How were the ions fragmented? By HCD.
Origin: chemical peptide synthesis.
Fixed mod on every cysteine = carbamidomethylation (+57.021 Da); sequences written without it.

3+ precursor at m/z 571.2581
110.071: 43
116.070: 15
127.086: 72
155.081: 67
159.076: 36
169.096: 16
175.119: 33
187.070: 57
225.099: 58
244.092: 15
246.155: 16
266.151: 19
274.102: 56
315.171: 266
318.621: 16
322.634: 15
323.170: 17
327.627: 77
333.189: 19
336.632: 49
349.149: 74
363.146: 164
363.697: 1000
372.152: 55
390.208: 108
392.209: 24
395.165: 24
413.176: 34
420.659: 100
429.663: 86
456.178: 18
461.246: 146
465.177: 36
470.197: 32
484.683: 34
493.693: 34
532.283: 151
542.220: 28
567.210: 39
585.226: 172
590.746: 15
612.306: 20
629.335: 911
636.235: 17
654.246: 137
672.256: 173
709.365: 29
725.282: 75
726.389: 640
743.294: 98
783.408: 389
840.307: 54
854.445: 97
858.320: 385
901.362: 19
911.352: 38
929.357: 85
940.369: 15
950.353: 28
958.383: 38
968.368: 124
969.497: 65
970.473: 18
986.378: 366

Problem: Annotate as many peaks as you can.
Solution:
| m/z | ion |
|---|---|
| 110.07 | immonium H |
| 127.09 | int. GP-CO |
| 155.08 | int. GP |
| 159.08 | int. TG |
| 169.10 | int. PA |
| 175.12 | y1 |
| 187.07 | int. AD |
| 225.10 | b2 |
| 244.09 | int. DAG |
| 246.16 | y2 |
| 266.15 | int. PPA |
| 274.10 | int. TGD |
| 315.17 | y7++ |
| 323.17 | int. AGPP |
| 327.63 | b7-H2O++ |
| 333.19 | y3 |
| 336.63 | b7++ |
| 363.15 | b8-H2O++ |
| 363.70 | y8++ |
| 372.15 | b8++ |
| 390.21 | y4 |
| 392.21 | y9++ |
| 395.17 | b4-H2O |
| 413.18 | b4 |
| 420.66 | b9-H2O++ |
| 429.66 | b9++ |
| 456.18 | b10-H2O++ |
| 461.25 | y5 |
| 470.20 | b5 |
| 484.68 | b11-H2O++ |
| 493.69 | b11++ |
| 532.28 | y6 |
| 542.22 | b12++ |
| 567.21 | b6-H2O |
| 585.23 | b6 |
| 590.75 | b13++ |
| 612.31 | y7-NH3 |
| 629.34 | y7 |
| 654.25 | b7-H2O |
| 672.26 | b7 |
| 709.37 | y8-NH3 |
| 725.28 | b8-H2O |
| 726.39 | y8 |
| 743.29 | b8 |
| 783.41 | y9 |
| 840.31 | b9-H2O |
| 854.45 | y10 |
| 858.32 | b9 |
| 901.36 | a10 |
| 911.35 | b10-H2O |
| 929.36 | b10 |
| 958.38 | a11 |
| 968.37 | b11-H2O |
| 986.38 | b11 |

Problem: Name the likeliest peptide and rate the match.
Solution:
* HSSTGDSADAGPPAAGSAR (confidence 0.99)

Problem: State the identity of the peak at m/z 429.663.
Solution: Identity of m/z 429.663: b9++ - the first 9 residues (HSSTGDSAD), charge 2+.